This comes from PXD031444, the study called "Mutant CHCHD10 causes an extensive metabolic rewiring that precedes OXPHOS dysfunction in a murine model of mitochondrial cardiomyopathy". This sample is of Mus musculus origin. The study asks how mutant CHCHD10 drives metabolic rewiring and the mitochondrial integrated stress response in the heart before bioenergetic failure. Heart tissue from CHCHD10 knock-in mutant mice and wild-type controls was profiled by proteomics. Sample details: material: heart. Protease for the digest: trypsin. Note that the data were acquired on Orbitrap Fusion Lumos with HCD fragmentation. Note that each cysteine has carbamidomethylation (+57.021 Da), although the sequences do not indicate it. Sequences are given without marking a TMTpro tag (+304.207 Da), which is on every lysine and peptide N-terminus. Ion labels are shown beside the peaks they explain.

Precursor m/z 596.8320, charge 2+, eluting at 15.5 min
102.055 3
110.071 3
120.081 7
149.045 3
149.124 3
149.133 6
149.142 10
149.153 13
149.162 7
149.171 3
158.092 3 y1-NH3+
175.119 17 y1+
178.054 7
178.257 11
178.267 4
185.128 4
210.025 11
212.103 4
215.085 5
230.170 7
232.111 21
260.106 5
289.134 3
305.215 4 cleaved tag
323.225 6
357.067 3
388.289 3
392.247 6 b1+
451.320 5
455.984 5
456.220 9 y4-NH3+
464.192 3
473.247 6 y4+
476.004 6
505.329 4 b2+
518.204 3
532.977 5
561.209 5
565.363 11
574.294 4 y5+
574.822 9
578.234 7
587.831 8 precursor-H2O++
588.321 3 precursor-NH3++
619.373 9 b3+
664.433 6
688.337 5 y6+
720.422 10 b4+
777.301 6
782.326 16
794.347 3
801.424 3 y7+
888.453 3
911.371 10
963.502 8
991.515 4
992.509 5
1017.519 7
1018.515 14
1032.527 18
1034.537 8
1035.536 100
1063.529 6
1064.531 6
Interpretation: SINTPNSR (confidence 0.90)
Mods: only the fixed ones; Formula: C43[13C]7H86N14[15N]2O17; Monoisotopic mass: 1191.6532 Da; Mass error: -3.2 ppm; Share of listed intensity explained: 17%; Protein: Complement C3 (C3, P01027); Position in protein: 410-417; Protein's organism: Mus musculus; Termini: one end was not made by the enzyme; Order not shown by the fragments: P5-S7